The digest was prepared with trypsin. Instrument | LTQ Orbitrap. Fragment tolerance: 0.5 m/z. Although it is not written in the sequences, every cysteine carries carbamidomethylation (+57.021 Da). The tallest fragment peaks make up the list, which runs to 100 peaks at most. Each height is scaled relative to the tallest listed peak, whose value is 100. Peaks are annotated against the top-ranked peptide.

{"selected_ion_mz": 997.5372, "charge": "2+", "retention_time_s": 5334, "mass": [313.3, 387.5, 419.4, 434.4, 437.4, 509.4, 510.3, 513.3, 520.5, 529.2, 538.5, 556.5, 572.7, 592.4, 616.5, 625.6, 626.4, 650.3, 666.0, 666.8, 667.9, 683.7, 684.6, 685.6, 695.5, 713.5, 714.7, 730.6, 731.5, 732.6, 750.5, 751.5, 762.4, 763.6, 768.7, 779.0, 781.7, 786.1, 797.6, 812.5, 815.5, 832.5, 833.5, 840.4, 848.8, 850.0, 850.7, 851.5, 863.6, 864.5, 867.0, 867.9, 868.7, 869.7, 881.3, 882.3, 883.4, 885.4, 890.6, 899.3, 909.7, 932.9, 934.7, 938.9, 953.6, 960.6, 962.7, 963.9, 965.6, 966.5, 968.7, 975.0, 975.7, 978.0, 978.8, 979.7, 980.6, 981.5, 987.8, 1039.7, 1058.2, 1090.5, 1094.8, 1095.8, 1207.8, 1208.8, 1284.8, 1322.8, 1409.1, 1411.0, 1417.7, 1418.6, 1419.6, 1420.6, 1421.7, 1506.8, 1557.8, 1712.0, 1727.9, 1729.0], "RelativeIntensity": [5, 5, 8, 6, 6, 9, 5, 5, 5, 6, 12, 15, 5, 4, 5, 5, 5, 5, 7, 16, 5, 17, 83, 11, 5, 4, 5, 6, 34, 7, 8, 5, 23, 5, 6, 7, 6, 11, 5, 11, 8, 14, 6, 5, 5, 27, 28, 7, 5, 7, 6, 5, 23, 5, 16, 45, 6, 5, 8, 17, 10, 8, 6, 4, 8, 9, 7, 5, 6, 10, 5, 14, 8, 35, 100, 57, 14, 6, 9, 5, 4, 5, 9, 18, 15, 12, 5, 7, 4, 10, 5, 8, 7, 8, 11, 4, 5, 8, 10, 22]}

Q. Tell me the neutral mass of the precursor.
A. Take the m/z, subtract 1.00728, multiply what remains by 2, and you get 1993.060 Da.

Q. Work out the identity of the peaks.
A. b3-H2O 419.4; b3 437.4; b6 786.1; y7 812.5; b7-H2O 881.3; b7 899.3; y10 1095.8; y13 1411.0; y14 1557.8; b15 1729.0

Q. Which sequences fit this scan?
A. CIYFSDIVPSK(+6)PLSDLK(+6)
Match probability: 0.98

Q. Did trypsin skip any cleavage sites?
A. There are none.

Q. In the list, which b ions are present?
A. b3, b6, b7 and b15.

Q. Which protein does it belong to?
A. Alpha-1,2-mannosyltransferase MNN5 (MNN5, P46982), residues 206 to 222.

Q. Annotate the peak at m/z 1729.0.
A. At m/z 1729.0: b15, corresponding to the first 15 residues (CIYFSDIVPSKPLSD), charge 1+.